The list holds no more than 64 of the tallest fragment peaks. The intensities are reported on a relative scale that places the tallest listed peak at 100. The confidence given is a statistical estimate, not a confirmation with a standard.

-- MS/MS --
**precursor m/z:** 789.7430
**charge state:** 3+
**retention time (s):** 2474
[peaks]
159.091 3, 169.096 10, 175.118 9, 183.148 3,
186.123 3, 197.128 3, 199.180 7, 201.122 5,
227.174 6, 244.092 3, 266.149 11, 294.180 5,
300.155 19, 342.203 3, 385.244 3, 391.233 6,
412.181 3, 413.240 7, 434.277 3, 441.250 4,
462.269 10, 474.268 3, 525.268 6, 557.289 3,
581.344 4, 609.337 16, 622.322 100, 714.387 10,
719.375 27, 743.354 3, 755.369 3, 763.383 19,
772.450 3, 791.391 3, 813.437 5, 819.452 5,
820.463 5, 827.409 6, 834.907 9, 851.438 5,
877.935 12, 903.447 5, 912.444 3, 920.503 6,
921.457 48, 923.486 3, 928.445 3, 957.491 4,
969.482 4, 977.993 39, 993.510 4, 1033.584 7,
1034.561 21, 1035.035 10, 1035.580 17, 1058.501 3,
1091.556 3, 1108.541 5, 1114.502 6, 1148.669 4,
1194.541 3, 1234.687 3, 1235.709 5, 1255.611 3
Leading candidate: ADLLLSTQPGREEGSPLELE[+57.0215]R [medium, 65%]; alternatively ADLLLSTQPGREEGSPLE[+57.0215]LER [very low, 5%]; alternatively other [very low, 30%]
Observed mass: 2366.207 Da
Annotated peaks (top candidate):
* 175.118 = y1
* 474.268 = y3
* 813.437 = y6
* 957.491 = y8
* 763.383 = y13^2+
* 827.409 = y14^2+
* 877.935 = y15^2+
* 921.457 = y16^2+
* 977.993 = y17^2+
* 300.155 = b3
* 413.240 = b4
* 912.444 = y16-H2O^2+
* 969.482 = y17-NH3^2+
* 385.244 = a4
* 342.203 = int(DLL)

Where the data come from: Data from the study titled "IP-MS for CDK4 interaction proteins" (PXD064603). The sample was obtained from Homo sapiens. The protein sample was treated with trypsin for digestion. The instrument was Orbitrap Fusion Lumos, and the fragmentation method was HCD.